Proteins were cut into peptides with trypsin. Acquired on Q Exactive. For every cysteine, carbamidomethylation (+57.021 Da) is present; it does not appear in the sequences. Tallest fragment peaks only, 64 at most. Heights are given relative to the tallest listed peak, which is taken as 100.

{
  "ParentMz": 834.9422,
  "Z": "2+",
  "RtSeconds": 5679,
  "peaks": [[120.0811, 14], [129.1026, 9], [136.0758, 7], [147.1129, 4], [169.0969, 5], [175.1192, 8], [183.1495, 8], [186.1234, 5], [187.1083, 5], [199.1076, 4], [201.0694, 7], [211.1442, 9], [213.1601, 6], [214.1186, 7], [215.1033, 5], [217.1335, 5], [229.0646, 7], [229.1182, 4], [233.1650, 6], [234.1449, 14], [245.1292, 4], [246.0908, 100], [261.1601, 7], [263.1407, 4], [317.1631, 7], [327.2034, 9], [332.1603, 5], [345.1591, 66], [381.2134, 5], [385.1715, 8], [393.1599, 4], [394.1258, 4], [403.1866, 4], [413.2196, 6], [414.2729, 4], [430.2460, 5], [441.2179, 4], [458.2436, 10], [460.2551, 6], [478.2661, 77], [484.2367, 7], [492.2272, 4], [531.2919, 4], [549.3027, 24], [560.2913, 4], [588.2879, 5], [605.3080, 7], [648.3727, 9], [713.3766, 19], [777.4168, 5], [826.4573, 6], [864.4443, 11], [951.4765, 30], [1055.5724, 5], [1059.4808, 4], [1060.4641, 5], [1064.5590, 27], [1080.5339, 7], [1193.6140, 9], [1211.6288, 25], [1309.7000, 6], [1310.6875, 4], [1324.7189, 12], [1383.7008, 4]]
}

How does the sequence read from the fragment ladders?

The precursor's neutral mass is 1667.870 Da, given m/z 834.9422 and charge 2+.

Start at 19.018 (water plus a proton) and follow the y series from the C-terminus:
y1 147.1129: +128.0951 = K
y2 234.1449: +87.0320 = S
y3 381.2134: +147.0685 = F
y4 478.2661: +97.0527 = P
y5 549.3027: +71.0366 = A
y6 648.3727: +99.0700 = V
y7 777.4168: +129.0441 = E
y8 864.4443: +87.0275 = S
y9 951.4765: +87.0322 = S
y10 1064.5590: +113.0825 = L/I
y11 1211.6288: +147.0698 = F
y12 1324.7189: +113.0901 = L/I
Difference between MH+ and the last y ion: 344.16 = an unresolved gap

b series, read from the N-terminus, starting from a proton (1.007):
b2 246.0908: +245.0835 = a gap, perhaps M + N
b3 345.1591: +99.0683 = V
b4 458.2436: +113.0845 = L/I
b5 605.3080: +147.0644 = F

Partial sequence: {245.0835}VLFLSSEVAPFSK. I and L are not distinguished.

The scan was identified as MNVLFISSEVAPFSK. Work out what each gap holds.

MN accounts for the 245.0835 gap (calc. 245.083).
Whole peptide: calculated 1667.859 Da, measured 1667.870.

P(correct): 90%
Peak assignments:
- 147.1129: y(1)
- 234.1449: y(2)
- 381.2134: y(3)
- 478.2661: y(4)
- 549.3027: y(5)
- 648.3727: y(6)
- 777.4168: y(7)
- 864.4443: y(8)
- 951.4765: y(9)
- 1064.5590: y(10)
- 1211.6288: y(11)
- 1324.7189: y(12)
- 246.0908: b(2)
- 345.1591: b(3)
- 458.2436: b(4)
- 605.3080: b(5)
- 129.1026: y(1)-H2O
- 460.2551: y(4)-H2O
- 531.2919: y(5)-H2O
- 1193.6140: y(11)-H2O
- 229.0646: b(2)-NH3
- 441.2179: b(4)-NH3
- 588.2879: b(5)-NH3
- 317.1631: a(3)
- 430.2460: a(4)
- 169.0969: int. AP
- 186.1234: int. NV-CO
- 213.1601: int. VL
- 214.1186: int. NV
- 217.1335: int. PF-CO
- 229.1182: int. EV
- 233.1650: int. LF-CO
- 245.1292: int. PF
- 261.1601: int. LF
- 327.2034: int. NVL
- 332.1603: int. PFS
- 120.0811: imm. F